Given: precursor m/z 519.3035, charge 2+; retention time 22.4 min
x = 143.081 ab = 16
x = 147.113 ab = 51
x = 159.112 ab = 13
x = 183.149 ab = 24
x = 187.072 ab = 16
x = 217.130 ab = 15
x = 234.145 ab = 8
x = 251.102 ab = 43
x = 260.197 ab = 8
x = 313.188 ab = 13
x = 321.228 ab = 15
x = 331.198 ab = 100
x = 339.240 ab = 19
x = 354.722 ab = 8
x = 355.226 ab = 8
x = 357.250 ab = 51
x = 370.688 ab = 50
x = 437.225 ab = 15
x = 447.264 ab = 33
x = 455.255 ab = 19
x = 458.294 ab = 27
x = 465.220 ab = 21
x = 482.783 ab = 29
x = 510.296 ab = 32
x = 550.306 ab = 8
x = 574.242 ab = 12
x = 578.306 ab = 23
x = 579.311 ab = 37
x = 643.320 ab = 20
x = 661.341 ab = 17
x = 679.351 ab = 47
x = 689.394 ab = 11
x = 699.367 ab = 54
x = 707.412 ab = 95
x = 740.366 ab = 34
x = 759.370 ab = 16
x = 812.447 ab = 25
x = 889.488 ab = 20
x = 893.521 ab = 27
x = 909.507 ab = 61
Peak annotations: y1 at 147.113, y2 at 234.145, y3 at 331.198, y7 at 699.367, y8 at 812.447, y9 at 909.507, y9^2 at 455.255, b3 at 339.240, b7 at 707.412, y3-18 at 313.188, b3-18 at 321.228, b7-18 at 689.394, prec-18^2 at 510.296, int. PIGPVD at 579.311
Interpretation: KPIGPVDPSK (prob. 99%)
Molecular formula: C47H80N12O14
Error: +0.7 ppm
Share of listed intensity explained: 47%
Bond coverage: 6 of 9
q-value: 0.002
Precursor neutral mass: 1036.592 Da
Order not shown by the fragments: G4-D7

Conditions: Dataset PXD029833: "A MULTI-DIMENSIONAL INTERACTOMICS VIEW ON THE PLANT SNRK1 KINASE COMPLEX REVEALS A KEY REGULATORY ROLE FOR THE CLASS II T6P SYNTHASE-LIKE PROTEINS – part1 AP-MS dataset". In terms of species, the sample is from Arabidopsis thaliana. The study maps the protein interaction landscape of the plant SnRK1 kinase complex in Arabidopsis. This part holds affinity purification–mass spectrometry runs of GSrhino-tagged SnRK1 subunits and interactors, expressed in cell cultures or seedlings, with some experiments using DSP cross-linking or digitonin. The digesting enzyme was trypsin.